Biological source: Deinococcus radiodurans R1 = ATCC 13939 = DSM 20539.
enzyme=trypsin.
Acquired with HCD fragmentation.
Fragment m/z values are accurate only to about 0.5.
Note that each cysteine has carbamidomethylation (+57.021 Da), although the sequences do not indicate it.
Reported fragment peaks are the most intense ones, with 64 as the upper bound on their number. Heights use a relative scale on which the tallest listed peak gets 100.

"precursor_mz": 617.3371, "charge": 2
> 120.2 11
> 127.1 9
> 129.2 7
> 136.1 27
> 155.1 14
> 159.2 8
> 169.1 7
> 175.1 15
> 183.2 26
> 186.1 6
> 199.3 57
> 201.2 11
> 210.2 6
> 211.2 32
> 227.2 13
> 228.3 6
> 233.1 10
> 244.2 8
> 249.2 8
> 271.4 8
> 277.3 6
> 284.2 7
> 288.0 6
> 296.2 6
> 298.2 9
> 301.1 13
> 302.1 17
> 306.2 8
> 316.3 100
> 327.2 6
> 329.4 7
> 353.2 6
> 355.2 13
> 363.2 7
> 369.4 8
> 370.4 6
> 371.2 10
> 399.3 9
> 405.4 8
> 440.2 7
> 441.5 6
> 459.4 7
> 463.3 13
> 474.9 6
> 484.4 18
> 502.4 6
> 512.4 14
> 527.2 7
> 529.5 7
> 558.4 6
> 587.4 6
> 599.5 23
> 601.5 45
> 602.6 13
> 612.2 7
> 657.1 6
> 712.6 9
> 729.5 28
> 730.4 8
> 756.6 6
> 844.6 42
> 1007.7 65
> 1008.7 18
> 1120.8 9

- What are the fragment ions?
  136.1 [Imm-Y]; 175.1 [y1]; 199.3 [a2]; 210.2 [b2-NH3]; 227.2 [b2]; 306.2 [y2]; 405.4 [y3]; 601.5 [y5]; 602.6 [y5 13C]; 729.5 [y6]; 844.6 [y7]; 1007.7 [y8]; 1008.7 [y8 13C]

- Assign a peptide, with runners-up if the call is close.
    LLYDQPVVMR (0.99)

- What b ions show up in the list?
  b2.

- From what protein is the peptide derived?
  DNA topoisomerase (ATP-hydrolyzing) (DR_0906, Q9RVW5), residues 253 to 262.

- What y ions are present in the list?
  y1, y2, y3, y5, y6, y7 and y8.